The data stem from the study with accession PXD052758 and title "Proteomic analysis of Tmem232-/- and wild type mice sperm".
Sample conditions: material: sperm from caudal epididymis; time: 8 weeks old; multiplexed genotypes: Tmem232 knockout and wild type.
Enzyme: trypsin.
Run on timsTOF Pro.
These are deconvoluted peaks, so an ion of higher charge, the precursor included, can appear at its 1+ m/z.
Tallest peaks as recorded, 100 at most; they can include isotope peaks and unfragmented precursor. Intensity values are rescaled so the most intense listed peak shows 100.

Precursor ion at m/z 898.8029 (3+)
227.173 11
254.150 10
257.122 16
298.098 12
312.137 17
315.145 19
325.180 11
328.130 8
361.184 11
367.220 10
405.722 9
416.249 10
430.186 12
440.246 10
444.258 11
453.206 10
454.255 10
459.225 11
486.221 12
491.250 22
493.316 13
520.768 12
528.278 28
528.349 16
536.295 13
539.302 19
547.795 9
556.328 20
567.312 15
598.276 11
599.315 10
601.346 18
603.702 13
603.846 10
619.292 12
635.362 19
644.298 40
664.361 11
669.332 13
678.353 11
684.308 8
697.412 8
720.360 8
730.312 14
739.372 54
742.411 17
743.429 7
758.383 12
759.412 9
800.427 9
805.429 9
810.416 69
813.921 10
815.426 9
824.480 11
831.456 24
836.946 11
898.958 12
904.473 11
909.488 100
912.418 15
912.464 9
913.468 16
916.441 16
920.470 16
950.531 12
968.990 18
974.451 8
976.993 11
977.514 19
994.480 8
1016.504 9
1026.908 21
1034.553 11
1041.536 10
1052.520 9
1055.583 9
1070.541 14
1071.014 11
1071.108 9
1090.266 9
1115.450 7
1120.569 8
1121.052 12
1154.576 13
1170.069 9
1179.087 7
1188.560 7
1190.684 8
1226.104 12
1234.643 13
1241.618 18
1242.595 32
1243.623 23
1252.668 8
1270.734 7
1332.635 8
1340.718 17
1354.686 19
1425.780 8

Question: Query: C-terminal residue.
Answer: Residue: arginine (R).

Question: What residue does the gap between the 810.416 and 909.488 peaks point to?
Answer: With a residue mass of 99.068, valine (V) matches the gap of 99.072.

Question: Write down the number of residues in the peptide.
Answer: Peptide length = 24 residues.

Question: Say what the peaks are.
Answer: y4 539.302, y6 739.372, y7 810.416, y7(2+) 405.722, y8 909.488, y9(2+) 520.768, y10 1154.576, y11 1241.618, y12 1354.686, y18(2+) 976.993, y20(2+) 1120.569, y22(2+) 1234.643, b2 227.173, b5 556.328, b6 742.411, b12 1340.718, y6-H2O(2+) 361.184, y12-NH3(2+) 669.332, y17-NH3(2+) 904.473, y22-NH3(2+) 1226.104, b9-NH3 1052.520, b11-NH3 1252.668

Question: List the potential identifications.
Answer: ILLDTWQQASLAISNMVAAEVHQR (very strong)